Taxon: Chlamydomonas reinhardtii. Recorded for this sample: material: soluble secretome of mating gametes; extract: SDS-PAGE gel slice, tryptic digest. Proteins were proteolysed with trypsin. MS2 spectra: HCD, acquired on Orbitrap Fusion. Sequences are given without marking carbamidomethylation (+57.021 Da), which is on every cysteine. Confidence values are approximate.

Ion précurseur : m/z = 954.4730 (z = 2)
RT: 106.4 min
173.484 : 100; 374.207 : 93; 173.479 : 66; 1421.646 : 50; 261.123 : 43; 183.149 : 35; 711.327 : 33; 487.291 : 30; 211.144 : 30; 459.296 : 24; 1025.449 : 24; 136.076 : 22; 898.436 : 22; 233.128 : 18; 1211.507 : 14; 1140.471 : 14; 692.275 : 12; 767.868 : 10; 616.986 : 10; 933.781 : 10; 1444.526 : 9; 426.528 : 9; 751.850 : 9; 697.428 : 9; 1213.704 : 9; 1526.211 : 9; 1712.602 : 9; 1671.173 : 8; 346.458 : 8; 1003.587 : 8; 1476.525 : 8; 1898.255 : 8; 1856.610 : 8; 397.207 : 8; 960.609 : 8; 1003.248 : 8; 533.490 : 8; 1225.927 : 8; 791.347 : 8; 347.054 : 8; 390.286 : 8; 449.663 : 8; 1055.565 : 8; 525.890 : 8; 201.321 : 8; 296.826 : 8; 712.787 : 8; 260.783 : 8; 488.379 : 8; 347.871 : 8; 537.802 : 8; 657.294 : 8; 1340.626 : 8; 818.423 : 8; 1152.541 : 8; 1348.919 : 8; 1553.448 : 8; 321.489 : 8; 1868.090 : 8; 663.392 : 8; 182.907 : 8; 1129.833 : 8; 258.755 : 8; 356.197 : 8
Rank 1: LPYLPLADAYVCENGGR
Confidence: 99%
Modified residues: only the fixed ones; Elemental formula: C85H130N22O26S; Matched intensity: 42%; Bonds covered: 8 of 16; Protein: Sucrose phosphatase-like domain-containing protein (CHLRE_09g396500v5, A0A2K3DD66); Residues: 77-93; Species: Chlamydomonas reinhardtii; Neutral mass: 1906.931 Da; Residues whose order the peaks leave open: L1-P2, P5-L6, A9-Y10, C12-R17
Peak labels: 692.28 is y6; 791.35 is y7; 1025.45 is y9; 1140.47 is y10; 1211.51 is y11; 1421.65 is y13; 711.33 is y13 2+; 767.87 is y14 2+; 211.14 is b2; 374.21 is b3; 487.29 is b4; 697.43 is b6; 356.20 is b3-H2O; 183.15 is a2; 459.30 is a4; 397.21 is internal-PLAD; 136.08 is imm. Y